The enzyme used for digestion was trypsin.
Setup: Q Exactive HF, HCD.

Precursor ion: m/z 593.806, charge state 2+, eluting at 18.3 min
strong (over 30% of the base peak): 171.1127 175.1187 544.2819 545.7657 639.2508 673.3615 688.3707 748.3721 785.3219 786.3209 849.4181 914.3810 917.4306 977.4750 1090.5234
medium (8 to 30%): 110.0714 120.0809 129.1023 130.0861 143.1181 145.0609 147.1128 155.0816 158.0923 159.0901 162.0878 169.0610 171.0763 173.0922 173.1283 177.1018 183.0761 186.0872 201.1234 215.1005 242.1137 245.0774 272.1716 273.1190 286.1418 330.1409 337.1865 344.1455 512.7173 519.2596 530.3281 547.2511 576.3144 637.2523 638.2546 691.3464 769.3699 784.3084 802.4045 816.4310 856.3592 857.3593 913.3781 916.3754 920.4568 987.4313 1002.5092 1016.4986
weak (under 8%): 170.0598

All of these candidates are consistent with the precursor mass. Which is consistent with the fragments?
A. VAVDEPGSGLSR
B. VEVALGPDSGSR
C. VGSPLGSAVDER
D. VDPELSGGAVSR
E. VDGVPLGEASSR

A
Series b and y, matched ions: 8 for A, 2 for B, 2 for C, 3 for D and 4 for E.

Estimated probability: 0.99
Peaks accounted for: 143.1181: a2 | 158.0923: y1-NH3 | 171.1127: b2 | 175.1187: y1 | 242.1137: PGS internal | 286.1418: AVD internal | 337.1865: y7^2 | 344.1455: VDE internal | 576.3144: y6 | 673.3615: y7 | 802.4045: y8 | 917.4306: y9 | 1016.4986: y10